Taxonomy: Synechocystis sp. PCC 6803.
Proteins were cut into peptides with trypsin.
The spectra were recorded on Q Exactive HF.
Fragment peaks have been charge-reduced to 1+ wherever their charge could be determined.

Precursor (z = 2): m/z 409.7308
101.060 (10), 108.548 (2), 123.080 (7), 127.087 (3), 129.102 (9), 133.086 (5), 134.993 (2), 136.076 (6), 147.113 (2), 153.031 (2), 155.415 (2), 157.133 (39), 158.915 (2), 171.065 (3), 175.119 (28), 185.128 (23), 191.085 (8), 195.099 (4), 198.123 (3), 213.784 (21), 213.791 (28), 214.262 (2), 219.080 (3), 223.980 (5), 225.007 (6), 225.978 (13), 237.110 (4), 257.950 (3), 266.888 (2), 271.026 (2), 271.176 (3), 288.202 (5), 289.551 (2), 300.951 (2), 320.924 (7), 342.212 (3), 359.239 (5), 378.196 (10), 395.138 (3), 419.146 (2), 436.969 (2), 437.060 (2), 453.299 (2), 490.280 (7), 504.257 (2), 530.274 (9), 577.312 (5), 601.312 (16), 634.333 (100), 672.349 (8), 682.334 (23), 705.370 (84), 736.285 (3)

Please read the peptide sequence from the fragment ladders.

The 2+ precursor at m/z 409.7308 corresponds to a neutral mass of 817.447 Da.

y-ion ladder, read starting at the C-terminus, from H2O plus a proton (19.018):
y1 175.119: +156.101 = R
y2 288.202: +113.083 = L/I
y3 359.239: +71.037 = A
y4 490.280: +131.041 = M
y5 577.312: +87.032 = S
y6 634.333: +57.021 = G
y7 705.370: +71.037 = A
Gap between the last y ion and the whole peptide (MH+): 113.08 = L/I

The peptide that matches is IAGSMAIR, with a calculated mass of 817.448 Da. Caveat: nothing in these steps tells L from I.

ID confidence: very high, 99%
Ions assigned: {"175.119": "y1", "288.202": "y2", "359.239": "y3", "490.280": "y4", "577.312": "y5", "634.333": "y6", "705.370": "y7", "185.128": "b2", "271.176": "y2-NH3", "342.212": "y3-NH3", "157.133": "a2", "191.085": "int. SM-CO", "219.080": "int. SM"}